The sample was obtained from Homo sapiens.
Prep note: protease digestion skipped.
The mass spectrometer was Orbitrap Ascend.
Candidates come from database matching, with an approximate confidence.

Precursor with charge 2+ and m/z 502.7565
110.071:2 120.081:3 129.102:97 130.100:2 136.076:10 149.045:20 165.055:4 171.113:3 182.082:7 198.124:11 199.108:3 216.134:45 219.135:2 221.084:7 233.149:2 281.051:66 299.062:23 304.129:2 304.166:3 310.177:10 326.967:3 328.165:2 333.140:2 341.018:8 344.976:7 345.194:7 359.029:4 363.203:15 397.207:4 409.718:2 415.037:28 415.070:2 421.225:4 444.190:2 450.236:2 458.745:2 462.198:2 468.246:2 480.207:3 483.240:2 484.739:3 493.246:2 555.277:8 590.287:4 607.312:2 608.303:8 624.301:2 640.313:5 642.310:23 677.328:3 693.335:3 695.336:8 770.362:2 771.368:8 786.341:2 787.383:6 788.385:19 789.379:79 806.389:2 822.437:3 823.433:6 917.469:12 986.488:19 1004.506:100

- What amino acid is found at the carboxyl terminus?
  Y, that is, tyrosine.

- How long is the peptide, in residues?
  9 residues.

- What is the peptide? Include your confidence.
  SKFSSASKY
ID confidence: 99%

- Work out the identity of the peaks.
  182.082  y1+
310.177  y2+
397.207  y3+
468.246  y4+
555.277  y5+
642.310  y6+
789.379  y7+
917.469  y8+
216.134  b2+
363.203  b3+
450.236  b4+
608.303  b6+
695.336  b7+
823.433  b8+
624.301  y6-H2O+
771.368  y7-H2O+
198.124  b2-H2O+
199.108  b2-NH3+
345.194  b3-H2O+
677.328  b7-H2O+
1004.506  p+
333.140  SSAS internal
120.081  Imm-F
136.076  Imm-Y

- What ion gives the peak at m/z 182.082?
  The peak at m/z 182.082 is assigned to y1+, which represents the last residue (Y), charge 1+.